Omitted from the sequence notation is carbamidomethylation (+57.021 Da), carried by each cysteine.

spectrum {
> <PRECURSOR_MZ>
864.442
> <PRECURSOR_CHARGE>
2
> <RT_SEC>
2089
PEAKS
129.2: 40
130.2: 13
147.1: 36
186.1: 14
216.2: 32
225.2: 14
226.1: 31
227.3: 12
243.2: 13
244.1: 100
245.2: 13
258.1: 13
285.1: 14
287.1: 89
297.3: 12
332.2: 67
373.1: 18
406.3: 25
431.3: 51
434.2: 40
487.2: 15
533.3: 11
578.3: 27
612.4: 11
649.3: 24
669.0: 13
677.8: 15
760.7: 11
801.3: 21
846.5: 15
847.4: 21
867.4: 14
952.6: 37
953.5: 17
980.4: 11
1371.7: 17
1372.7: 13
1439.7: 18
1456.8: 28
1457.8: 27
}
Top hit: QNFDVRPQSGANGLPK
Estimated probability: 90%
PTMs: none; Formula: C74H118N24O24; Monoisotopic mass: 1726.8751 Da; Share of listed intensity explained: 34%; Cleavages seen: 6 of 15; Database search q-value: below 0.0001; From protein: Sarcoplasmic/endoplasmic reticulum calcium ATPase regulator ARLN (ARLN, Q8WVX3); Organism: Homo sapiens; Neutral mass: 1726.869 Da
Peak assignments: 129.2: y(1)-H2O | 147.1: y(1) | 225.2: b(2)-H2O | 226.1: b(2)-NH3 or y(2)-H2O | 243.2: b(2) | 244.1: y(2) | 373.1: b(3)-NH3 | 487.2: b(4)-H2O | 612.4: y(12)²⁺ | 760.7: b(6) | 1371.7: b(13) | 1372.7: b(13) iso1 | 1456.8: a(14)

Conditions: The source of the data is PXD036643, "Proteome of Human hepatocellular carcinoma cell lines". The sample under study is from Homo sapiens. Proteomic profiling of nine commonly used hepatocellular carcinoma cell lines, with each cell line's digest fractionated by high-pH reversed-phase chromatography into six fractions and analysed by data-dependent LC-MS/MS. The aim is a proteome overview of the cell lines and a spectral library for DIA quantification. The runs here are the six fractions of one replicate of the HCCLM3 cell line. Cells lysed in T-PER with sonication, FASP trypsin digestion, high-pH reversed-phase tip fractionation into six fractions; nanoLC C18 80-min gradient on Orbitrap Fusion Lumos, DDA with HCD and ion-trap MS2. The peptides come from proteins digested with trypsin. The fragments were produced by HCD. MS2 resolution: low (0.5 m/z tolerance).